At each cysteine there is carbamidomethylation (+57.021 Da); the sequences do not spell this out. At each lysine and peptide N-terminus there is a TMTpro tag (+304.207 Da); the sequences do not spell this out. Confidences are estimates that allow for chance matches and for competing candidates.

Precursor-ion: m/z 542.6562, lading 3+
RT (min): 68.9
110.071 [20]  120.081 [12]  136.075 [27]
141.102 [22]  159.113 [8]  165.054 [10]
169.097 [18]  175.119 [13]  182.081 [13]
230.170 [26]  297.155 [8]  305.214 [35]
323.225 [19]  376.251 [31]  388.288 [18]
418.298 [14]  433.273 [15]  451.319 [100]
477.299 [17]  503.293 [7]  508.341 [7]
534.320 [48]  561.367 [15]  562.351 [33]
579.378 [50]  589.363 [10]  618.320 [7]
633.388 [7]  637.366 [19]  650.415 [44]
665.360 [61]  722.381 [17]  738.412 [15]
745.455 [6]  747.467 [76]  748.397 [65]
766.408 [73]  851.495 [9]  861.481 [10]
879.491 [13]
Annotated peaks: y1 +K at 451.319 | y2 +Q at 579.378 | y3 +A at 650.415 | y4 +P at 747.467 | b1 +A at 376.251 | b2 +T at 477.299 | b3 +G at 534.320 | b4 +M at 665.360 | b5 +T at 766.408 | b6 +L at 879.491 | y2-H2O at 561.367 | y2-NH3 at 562.351 | y3-NH3 at 633.388 | b5-H2O at 748.397 | b6-H2O at 861.481 | a4 at 637.366 | a5 at 738.412 | a6 at 851.495 | internal PA-CO at 141.102 | internal PA at 169.097 | internal PAQ at 297.155 | tag ion at 305.214
Proposed peptide: ATGMTLPAQK - 0.99
Modified residues: only the fixed ones; Monoisotopic mass: 1624.9468 Da; Precursor mass error: +0.0 ppm; Bonds covered: 9 of 9; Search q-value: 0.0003; Protein: Antiviral innate immune response receptor RIG-I (Rigi, Q6Q899); Position in protein: 671-680; Taxon: Mus musculus

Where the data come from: Sample origin: Mus musculus. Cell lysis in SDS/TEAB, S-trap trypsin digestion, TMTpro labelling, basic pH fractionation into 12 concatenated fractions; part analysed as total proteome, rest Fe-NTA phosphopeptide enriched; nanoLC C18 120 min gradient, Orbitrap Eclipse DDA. Sample details: material: chondrocytes; extract: total protein (unenriched); fraction: 01. Digestion protease: trypsin.